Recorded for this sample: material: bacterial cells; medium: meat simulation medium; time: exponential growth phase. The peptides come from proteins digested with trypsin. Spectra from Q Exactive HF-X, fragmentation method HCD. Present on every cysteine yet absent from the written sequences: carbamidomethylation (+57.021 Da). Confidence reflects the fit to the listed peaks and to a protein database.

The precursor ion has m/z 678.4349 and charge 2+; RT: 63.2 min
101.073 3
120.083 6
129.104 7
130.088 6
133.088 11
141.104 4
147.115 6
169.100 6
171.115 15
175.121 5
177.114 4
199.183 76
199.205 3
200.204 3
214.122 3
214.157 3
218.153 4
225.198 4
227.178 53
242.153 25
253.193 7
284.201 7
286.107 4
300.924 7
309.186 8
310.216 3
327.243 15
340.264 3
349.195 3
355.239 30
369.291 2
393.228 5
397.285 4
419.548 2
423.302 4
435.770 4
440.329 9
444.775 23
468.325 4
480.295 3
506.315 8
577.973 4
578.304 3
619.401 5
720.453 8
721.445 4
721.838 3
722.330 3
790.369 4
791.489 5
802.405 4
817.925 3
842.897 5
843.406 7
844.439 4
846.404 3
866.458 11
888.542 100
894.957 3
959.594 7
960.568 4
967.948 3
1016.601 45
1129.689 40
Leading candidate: LILGAPATILFAR
Match probability: 99%
Modified residues: none
Calculated monoisotopic mass: 1354.8337 Da
Share of listed intensity explained: 73%
Bonds covered: 10 of 12
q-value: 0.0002
From protein: Nitroreductase family protein (RAK27_12900, A0AAW9K105)
Position in protein: 91-103
Precursor neutral mass: 1354.855 Da
Peak labels: 888.542 y8, 199.183 a2, 227.178 b2, 1016.601 y10, 1129.689 y11, 355.239 int ILGA, 242.153 int LGA, 444.775 y8^2, 171.115 int LG, 440.329 a5, 506.315 y4, 720.453 y6, 284.201 int ILG, 169.100 int AP, 120.083 imm(F), 791.489 y7, 619.401 y5, 393.228 y3, 175.121 y1, 397.285 b4, 141.104 int AP-CO, 435.770 y8-H2O^2, 468.325 b5, 340.264 b3, 480.295 y9^2, 369.291 a4